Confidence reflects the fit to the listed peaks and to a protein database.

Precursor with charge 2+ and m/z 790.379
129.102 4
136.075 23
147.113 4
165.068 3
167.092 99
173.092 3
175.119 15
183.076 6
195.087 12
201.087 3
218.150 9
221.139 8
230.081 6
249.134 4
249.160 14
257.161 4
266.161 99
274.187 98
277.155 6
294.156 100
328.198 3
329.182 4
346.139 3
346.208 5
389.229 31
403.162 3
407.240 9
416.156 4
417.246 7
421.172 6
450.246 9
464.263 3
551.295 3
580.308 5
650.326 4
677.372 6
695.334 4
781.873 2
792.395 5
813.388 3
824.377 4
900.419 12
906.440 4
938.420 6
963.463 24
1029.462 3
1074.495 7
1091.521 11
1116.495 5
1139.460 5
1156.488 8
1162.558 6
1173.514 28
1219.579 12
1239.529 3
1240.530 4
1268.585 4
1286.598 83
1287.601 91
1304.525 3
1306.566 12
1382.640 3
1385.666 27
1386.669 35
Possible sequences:
1. H(cam)VLGSESYGGFDVR: 85%
2. (cam)-HVLGSESYGGFDVR: 5%
Positional isomers that this scan does not fully resolve.
PTMs: carbamidomethylation on H1; Calculated monoisotopic mass: 1578.7427 Da; Intensity explained: 77%; Cleavages seen: 10 of 13; Precursor neutral mass: 1578.743 Da
Ions assigned, assuming the first: {"136.08": "immonium Y", "167.09": "a1", "175.12": "y1", "257.16": "y2-NH3", "266.16": "a2", "274.19": "y2", "294.16": "b2", "389.23": "b3-H2O", "407.24": "b3", "464.26": "b4", "551.30": "b5", "650.33": "y6", "813.39": "y7", "900.42": "y8", "1029.46": "y9", "1116.50": "y10", "1156.49": "y11-NH3", "1173.51": "y11", "1268.59": "y12-H2O", "1286.60": "y12", "1287.60": "y12 13C", "1306.57": "b12", "1385.67": "y13", "1386.67": "y13 13C"}

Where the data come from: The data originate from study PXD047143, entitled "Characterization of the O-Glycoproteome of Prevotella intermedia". The biological source of the sample is Prevotella intermedia ATCC 25611 = DSM 20706. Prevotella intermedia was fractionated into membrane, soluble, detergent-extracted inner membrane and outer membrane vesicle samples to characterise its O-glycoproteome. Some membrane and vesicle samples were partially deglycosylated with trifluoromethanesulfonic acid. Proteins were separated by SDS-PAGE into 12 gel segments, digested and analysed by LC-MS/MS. Protein cleavage by trypsin. The experiment used Orbitrap Fusion Lumos as its mass spectrometer.